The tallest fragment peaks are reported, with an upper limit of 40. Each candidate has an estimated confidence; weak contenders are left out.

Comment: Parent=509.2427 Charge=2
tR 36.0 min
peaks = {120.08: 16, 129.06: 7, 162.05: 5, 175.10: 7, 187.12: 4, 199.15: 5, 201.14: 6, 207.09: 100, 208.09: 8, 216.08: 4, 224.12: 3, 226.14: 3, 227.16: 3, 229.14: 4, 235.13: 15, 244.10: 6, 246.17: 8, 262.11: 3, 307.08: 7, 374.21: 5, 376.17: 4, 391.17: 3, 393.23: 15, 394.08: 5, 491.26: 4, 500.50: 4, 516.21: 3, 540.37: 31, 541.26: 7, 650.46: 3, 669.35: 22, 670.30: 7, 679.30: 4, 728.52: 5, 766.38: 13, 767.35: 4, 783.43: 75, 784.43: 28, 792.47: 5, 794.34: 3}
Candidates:
- SFNEFFAR (0.99)
Mods: none; Monoisotopic mass: 1016.4716 Da; Intensity explained: 78%; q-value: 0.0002; Source protein: Phosphatidylserine decarboxylase proenzyme (psd, B8I6U9); Species: Ruminiclostridium cellulolyticum; Measured neutral mass: 1016.471 Da
Peaks accounted for: 207.09 -> a2, 783.43 -> y6, 540.37 -> y4, 784.43 -> y6 isotope, 669.35 -> y5, 120.08 -> imm F, 235.13 -> b2, 393.23 -> y3, 766.38 -> y6-NH3, 246.17 -> y2, 175.10 -> y1, 541.26 -> y4 isotope, 670.30 -> y5 isotope, 394.08 -> y3 isotope, 767.35 -> y6-NH3 isotope, 229.14 -> y2-NH3, 376.17 -> y3-NH3

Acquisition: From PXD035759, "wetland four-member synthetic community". Conditions of this sample: organism: Ruminiclostridium cellulolyticum + Desulfovibrio vulgaris + Methanospirillum hungatei + Methanosaeta concilii; strain: H10 + Hildenborough + JF-1 + GP6; material: cells (quad-culture cell pellet); medium: modified VM medium with 10 g/L cellulose. Proteolysis: trypsin. The measurements used LTQ Orbitrap Elite as the mass spectrometer and HCD for fragmentation. The fragment scans are low resolution (about ±0.5 m/z).